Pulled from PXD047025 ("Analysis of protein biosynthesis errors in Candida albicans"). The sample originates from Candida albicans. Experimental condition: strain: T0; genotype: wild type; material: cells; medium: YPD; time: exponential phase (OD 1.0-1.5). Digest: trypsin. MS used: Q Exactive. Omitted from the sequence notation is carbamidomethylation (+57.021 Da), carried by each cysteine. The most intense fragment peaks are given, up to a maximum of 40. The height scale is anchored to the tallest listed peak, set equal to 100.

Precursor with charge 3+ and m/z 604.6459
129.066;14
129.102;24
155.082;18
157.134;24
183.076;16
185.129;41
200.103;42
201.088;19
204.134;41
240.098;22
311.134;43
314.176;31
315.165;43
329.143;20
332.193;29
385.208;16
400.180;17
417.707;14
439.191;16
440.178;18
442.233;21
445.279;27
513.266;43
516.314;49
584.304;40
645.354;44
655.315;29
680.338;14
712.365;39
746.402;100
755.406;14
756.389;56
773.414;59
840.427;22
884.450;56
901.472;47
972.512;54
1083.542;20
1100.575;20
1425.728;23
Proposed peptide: none found
Neutral mass: 1810.916 Da